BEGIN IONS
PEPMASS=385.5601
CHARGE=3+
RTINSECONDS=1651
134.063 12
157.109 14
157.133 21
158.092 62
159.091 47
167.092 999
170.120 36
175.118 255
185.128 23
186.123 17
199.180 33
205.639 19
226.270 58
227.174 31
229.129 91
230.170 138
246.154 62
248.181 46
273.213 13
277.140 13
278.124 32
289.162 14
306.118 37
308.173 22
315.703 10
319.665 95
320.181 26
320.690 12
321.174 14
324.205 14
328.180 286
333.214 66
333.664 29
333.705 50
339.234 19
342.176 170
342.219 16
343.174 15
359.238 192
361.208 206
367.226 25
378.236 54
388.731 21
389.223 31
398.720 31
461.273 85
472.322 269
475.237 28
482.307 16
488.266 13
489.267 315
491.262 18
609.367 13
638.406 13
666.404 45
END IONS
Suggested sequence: [TMT6plex]-MQH[Carbamidomethyl]LIAR
Probability correct: 0.90
Modifications: a TMT 6/10/11-plex tag on the N-terminus and carbamidomethylation on H3
Chemical formula: C47[13C]4H88N15[15N]O12S
Monoisotopic mass: 1153.6593 Da
Precursor mass error: -0.7 ppm
Explained intensity: 52%
Backbone bonds with an ion: 6 of 6
Protein: Pyruvate kinase PKM (PKM, P14618)
Position in protein: 377-383
Neutral mass: 1153.658 Da
Residues the ladder does not order: none
Labelled peaks:
175.118 y1
246.154 y2
359.238 y3
472.322 y4
666.404 y5
333.705 y5++
361.208 b1
489.267 b2
342.176 b3++
398.720 b4++
157.109 y1-H2O
158.092 y1-NH3
229.129 y2-NH3
389.223 y6-NH3++
333.664 b3-NH3++
333.214 a1
461.273 a2
157.133 internal IA-CO
185.128 internal IA
199.180 internal LI-CO
227.174 internal LI
308.173 internal H[Carbamidomethyl]L
230.170 intact tag

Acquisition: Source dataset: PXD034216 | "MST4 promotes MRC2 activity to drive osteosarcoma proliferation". The sample was prepared from Homo sapiens. Conditions of this sample: strain: SaOS-2; material: osteosarcoma cells; tmt mix: MST4 overexpression and empty vector control, three replicates each. Proteolysis: trypsin. Fragment spectra were generated by HCD and measured on Orbitrap Fusion.